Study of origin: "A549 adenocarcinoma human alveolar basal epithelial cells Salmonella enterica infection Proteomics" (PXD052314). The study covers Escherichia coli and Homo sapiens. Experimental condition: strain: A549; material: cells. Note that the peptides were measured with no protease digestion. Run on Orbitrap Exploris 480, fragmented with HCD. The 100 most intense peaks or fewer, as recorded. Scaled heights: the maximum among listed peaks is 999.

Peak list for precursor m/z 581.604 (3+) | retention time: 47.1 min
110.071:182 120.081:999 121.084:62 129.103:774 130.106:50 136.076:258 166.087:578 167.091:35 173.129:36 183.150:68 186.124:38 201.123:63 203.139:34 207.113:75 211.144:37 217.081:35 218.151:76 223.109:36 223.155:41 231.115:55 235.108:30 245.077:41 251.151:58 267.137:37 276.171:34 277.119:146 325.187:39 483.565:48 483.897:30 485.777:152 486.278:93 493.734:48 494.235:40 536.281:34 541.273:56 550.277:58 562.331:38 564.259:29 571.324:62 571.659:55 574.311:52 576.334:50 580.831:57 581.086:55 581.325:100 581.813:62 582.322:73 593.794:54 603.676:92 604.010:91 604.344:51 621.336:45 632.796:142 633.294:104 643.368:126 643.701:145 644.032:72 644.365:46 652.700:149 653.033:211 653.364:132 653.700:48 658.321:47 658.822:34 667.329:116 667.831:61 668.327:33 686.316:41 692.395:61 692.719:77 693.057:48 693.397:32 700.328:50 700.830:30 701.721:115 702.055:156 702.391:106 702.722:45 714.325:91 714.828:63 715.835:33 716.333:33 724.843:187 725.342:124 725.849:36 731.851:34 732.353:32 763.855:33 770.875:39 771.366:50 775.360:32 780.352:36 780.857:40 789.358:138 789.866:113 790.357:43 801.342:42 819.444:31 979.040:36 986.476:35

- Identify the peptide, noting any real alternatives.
  DGDRNKDGKISFDEF (prob. 99%)

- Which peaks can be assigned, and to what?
  120.08	imm F
121.08	imm F isotope
166.09	y1
167.09	y1 isotope
277.12	y2-H2O
493.73	b9^2
494.24	b9^2 isotope
541.27	b10-H2O^2
550.28	b10^2
593.79	b11^2
658.32	b12-H2O^2
658.82	b12-H2O^2 isotope
667.33	b12^2
667.83	b12^2 isotope
668.33	b12^2 2nd isotope
686.32	b6
724.84	b13^2
725.34	b13^2 isotope
725.85	b13^2 2nd isotope
780.35	b14-H2O^2
780.86	b14-NH3^2
789.36	b14^2
789.87	b14^2 isotope
801.34	b7
986.48	b9

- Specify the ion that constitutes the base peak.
  Assignment for m/z 120.081: imm F, i.e. the immonium ion of phenylalanine.

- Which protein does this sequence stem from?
  Plastin-3 (PLS3, P13797, Homo sapiens), residues 63 to 77.